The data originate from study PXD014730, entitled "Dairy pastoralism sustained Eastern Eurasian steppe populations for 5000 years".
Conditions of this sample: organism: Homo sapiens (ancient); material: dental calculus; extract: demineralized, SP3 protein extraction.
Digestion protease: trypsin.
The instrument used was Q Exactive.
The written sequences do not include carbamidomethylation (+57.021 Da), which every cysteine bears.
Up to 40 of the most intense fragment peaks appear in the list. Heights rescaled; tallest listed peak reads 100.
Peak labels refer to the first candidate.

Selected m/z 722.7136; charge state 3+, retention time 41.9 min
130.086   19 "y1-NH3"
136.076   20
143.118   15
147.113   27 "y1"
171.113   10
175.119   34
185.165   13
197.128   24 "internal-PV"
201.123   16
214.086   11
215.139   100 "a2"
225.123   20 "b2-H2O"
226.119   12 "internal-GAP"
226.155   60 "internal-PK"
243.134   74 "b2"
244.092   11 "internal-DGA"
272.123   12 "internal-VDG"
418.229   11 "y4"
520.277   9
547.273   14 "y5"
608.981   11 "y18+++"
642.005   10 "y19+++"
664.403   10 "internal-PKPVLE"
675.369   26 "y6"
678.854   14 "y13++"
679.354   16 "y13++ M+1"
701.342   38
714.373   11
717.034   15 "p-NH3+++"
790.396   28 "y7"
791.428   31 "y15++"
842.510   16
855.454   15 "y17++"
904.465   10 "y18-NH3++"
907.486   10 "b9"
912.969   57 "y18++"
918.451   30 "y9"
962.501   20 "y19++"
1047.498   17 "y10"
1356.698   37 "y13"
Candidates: {"ELVDGAPKPVLEGAN[Deamidated]KEAAEK": "99%"}
Formula: C94H156N24O34 | Monoisotopic mass: 2165.1216 Da | Precursor mass error: -1.2 ppm | Intensity explained: 79% | Cleavages seen: 13 of 20 | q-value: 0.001 | Precursor neutral mass: 2165.119 Da